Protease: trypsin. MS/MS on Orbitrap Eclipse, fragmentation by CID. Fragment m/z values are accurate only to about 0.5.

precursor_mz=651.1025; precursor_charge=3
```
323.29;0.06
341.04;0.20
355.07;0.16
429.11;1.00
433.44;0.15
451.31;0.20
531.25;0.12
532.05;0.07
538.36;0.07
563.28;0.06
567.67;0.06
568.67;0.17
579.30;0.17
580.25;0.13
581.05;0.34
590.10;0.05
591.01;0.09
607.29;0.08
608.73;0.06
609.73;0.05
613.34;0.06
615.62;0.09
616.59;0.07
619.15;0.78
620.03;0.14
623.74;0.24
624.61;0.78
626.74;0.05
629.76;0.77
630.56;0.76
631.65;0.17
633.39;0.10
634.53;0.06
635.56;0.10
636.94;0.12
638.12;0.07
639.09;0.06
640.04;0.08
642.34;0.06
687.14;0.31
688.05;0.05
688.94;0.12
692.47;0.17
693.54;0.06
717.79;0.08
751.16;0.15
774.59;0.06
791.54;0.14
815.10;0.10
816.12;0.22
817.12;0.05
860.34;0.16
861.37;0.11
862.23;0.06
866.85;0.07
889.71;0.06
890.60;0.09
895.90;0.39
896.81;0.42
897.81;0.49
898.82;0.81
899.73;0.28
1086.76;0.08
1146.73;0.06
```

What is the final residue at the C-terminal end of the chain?
K (lysine).

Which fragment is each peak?
- y(1)+ +K(tmtpro), 451.31
- y(2)+ +Q, 579.30
- y(3)+ +L, 692.47
- y(4)+ +V, 791.54
- y(5)+ +V, 890.60
- y(7)+ +PV, 1086.76
- b(6)++, 581.05
- b(8)++ +VL, 687.14
- b(9)++ +Q, 751.16
- y(4)-NH3+, 774.59
- y(3)+ isotope, 693.54

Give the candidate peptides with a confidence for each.
(tmtpro)-GAK(tmtpro)PVVVLQK(tmtpro)
Confidence: near certain, 99%